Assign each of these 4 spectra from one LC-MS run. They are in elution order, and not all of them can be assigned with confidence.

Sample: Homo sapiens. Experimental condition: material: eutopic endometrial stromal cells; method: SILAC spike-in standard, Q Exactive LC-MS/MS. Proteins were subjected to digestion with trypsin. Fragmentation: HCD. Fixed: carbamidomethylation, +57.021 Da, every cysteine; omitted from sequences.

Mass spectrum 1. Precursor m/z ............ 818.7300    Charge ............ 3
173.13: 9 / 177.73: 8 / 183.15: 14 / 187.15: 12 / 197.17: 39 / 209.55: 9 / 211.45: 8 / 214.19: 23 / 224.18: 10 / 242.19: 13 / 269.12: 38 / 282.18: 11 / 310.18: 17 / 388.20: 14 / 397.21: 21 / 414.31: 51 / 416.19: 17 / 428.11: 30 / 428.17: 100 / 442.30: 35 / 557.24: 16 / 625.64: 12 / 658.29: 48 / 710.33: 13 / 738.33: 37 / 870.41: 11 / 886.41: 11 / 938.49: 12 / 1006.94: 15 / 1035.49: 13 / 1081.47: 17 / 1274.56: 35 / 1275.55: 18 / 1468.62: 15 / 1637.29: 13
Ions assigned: [(214.19, "a(2)"), (224.18, "b(2)-H2O"), (242.19, "b(2)"), (269.12, "int. PGN"), (310.18, "y(2)"), (397.21, "y(3)"), (414.31, "a(4)"), (416.19, "int. PGNF"), (442.30, "b(4)"), (557.24, "y(4)"), (658.29, "y(5)"), (1274.56, "y(11)"), (1468.62, "y(13)")]
Interpretation: KITVPGNFQGHSGAQCITCSYK isolated at M+1, probability 75%; or KITVPGN(deam)FQGHSGAQCITCSYK, probability 10%; or KITVPGNFQ(deam)GHSGAQCITCSYK, probability 5%
Protein match: FACT complex subunit SSRP1 (SSRP1, Q08945)
Measured neutral mass: 2453.168 Da (M+1 peak)

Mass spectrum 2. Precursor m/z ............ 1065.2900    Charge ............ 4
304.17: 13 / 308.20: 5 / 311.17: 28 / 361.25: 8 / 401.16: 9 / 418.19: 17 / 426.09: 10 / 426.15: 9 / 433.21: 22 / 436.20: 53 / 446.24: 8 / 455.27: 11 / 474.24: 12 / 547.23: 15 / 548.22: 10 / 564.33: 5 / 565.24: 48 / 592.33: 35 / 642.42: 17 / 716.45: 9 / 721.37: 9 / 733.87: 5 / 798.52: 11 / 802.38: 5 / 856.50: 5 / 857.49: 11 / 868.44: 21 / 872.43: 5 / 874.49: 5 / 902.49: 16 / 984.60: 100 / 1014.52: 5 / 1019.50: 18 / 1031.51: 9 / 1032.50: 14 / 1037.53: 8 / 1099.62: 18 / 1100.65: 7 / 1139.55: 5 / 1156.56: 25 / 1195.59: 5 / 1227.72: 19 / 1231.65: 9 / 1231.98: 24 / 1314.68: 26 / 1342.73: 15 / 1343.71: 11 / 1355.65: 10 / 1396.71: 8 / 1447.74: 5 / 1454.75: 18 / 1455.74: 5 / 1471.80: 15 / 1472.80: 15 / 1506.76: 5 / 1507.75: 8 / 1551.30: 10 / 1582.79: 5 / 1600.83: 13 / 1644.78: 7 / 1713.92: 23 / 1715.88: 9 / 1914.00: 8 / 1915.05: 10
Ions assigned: [(308.20, "int. PPL"), (311.17, "int. PNV"), (361.25, "y(3)"), (418.19, "b(3)-H2O"), (436.20, "b(3)"), (455.27, "int. PPLF"), (474.24, "int. PNVY"), (547.23, "b(4)-H2O"), (548.22, "b(4)-NH3"), (565.24, "b(4)"), (592.33, "int. PPLFH"), (642.42, "y(6)"), (733.87, "b(12) 2+"), (798.52, "y(7)"), (872.43, "b(7)"), (984.60, "y(8)"), (1019.50, "b(8)"), (1099.62, "y(9)"), (1139.55, "b(9)-NH3"), (1156.56, "b(9)"), (1227.72, "y(10)"), (1231.65, "y(32) 3+"), (1314.68, "y(23) 2+"), (1342.73, "y(11)"), (1454.75, "y(12)-NH3"), (1471.80, "y(12)"), (1472.80, "y(12) isotope"), (1551.30, "y(27) 2+"), (1600.83, "y(13)"), (1713.92, "y(14)"), (1914.00, "y(16)")]
Interpretation: CKFEPPLFHPNVYPSGTVCLSILEEDKDWRPAITIK isolated at M+1, probability 85%
Modified residues: only the fixed ones
Molecular formula: C195H298N48O55S2
Protein match: SUMO-conjugating enzyme UBC9 (UBE2I, P63279)
Measured neutral mass: 4257.131 Da (M+1 peak)
Stretches of unproven order: C1-F3, P5-L7, P10-V12, P14-L20, S21-I22, P31-I33, T34-K36

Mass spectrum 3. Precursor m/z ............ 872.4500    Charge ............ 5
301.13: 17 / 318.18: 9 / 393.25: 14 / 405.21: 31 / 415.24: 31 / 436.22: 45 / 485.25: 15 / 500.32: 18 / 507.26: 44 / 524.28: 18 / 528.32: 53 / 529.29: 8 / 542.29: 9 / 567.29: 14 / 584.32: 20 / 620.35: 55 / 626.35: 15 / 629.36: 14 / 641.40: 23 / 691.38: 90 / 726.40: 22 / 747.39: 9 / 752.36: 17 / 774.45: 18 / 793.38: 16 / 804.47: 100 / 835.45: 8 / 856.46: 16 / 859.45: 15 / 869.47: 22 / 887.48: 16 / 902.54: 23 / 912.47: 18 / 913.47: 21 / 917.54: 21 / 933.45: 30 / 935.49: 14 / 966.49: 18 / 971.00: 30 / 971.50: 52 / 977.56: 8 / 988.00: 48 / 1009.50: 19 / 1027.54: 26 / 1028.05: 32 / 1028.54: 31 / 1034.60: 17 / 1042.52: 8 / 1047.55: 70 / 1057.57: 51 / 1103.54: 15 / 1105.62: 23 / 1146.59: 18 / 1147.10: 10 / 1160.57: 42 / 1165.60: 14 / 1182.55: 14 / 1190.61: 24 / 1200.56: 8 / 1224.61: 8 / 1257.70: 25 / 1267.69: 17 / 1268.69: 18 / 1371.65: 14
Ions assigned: [(436.22, "y(4)"), (507.26, "y(5)"), (620.35, "y(6)"), (691.38, "y(7)"), (804.47, "y(8)"), (971.50, "b(17) 2+"), (1009.50, "b(26) 3+"), (1042.52, "b(27) 3+")]
Interpretation: (ac)-AITKYGVKPHDIFEANDLFENTNHTQVQSTLLALASMAK, probability 90%
Modified residues: acetylation on the N-terminus
Molecular formula: C194H305N51O61S
Protein match: Calponin-1 (CNN1, P51911)
Measured neutral mass: 4357.214 Da
Stretches of unproven order: A1-D17, L18-Q26, Q28-L31, S36-K39

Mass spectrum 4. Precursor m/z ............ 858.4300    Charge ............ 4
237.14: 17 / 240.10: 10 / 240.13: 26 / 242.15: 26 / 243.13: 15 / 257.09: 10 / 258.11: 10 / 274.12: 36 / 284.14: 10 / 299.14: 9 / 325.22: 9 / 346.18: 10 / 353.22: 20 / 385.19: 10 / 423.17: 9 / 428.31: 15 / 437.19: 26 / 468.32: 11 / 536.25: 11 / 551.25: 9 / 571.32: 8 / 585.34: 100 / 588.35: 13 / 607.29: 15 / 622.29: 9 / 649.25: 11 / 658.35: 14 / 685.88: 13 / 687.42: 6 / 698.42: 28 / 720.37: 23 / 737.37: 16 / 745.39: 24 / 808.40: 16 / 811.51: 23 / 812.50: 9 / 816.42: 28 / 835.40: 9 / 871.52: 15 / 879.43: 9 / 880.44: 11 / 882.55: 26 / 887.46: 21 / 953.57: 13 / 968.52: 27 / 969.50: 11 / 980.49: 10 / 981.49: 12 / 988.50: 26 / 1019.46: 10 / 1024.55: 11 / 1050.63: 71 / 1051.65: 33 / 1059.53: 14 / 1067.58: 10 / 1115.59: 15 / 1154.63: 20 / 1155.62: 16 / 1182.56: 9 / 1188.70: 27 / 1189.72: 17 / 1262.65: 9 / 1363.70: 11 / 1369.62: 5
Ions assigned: [(240.13, "int. PAA"), (242.15, "b(2)"), (353.22, "int. PAAL"), (385.19, "int. PWT"), (551.25, "b(4)-NH3"), (585.34, "y(5)"), (622.29, "b(5)-NH3"), (698.42, "y(6)"), (811.51, "y(7)"), (835.40, "b(14) 2+"), (882.55, "y(8)"), (953.57, "y(9)"), (1050.63, "y(10)"), (1182.56, "b(20)-NH3 2+")]
Interpretation: QLYYAMEHLGTSFKDPDPWTPAALIPEALR, probability 90%
Modified residues: none
Molecular formula: C159H236N38O45S
Protein match: Prolyl 3-hydroxylase 3 (P3H3, Q8IVL6)
Measured neutral mass: 3429.691 Da
Stretches of unproven order: Q1-L2, Y3-K14, D15-T20, P26-R30